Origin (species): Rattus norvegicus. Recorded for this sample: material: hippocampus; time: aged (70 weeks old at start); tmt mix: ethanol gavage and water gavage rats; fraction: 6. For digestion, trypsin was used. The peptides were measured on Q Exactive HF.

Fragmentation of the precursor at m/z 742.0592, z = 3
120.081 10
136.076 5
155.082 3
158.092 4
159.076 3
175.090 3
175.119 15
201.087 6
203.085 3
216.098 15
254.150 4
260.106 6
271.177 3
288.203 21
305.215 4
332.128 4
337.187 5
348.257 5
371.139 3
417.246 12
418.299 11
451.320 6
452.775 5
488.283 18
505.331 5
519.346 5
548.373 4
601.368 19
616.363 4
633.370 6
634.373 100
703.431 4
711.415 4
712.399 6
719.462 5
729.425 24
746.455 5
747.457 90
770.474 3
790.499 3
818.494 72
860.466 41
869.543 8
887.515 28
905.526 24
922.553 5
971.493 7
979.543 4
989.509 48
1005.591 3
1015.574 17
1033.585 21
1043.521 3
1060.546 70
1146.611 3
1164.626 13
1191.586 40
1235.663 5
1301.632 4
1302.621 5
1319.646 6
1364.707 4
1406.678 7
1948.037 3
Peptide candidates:
1. [+304.2071]-LTDLASQMAEMQLAELR - almost certain
Formula: C88[13C]7H163N23[15N]2O31S2; Monoisotopic mass: 2223.1564 Da; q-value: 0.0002; Species: Rattus norvegicus; Measured neutral mass: 2223.156 Da
Interpreted peaks: [(175.119, "y1"), (288.203, "y2"), (417.246, "y3"), (488.283, "y4"), (601.368, "y5"), (729.425, "y6"), (860.466, "y7"), (989.509, "y8"), (1060.546, "y9"), (1191.586, "y10"), (1319.646, "y11"), (1406.678, "y12"), (418.299, "b1"), (519.346, "b2"), (634.373, "b3"), (747.457, "b4"), (818.494, "b5"), (905.526, "b6"), (1033.585, "b7"), (1164.626, "b8"), (1235.663, "b9"), (1364.707, "b10"), (158.092, "y1-17"), (271.177, "y2-17"), (711.415, "y6-18"), (712.399, "y6-17"), (971.493, "y8-18"), (1043.521, "y9-17"), (1301.632, "y11-18"), (1302.621, "y11-17"), (616.363, "b3-18"), (887.515, "b6-18"), (1015.574, "b7-18"), (1146.611, "b8-18"), (719.462, "a4"), (790.499, "a5"), (1005.591, "a7"), (159.076, "AS internal"), (175.090, "MA-28 internal"), (201.087, "AE internal"), (203.085, "MA internal"), (216.098, "SQ internal"), (260.106, "QM internal"), (332.128, "MAE internal"), (305.215, "intact tag")]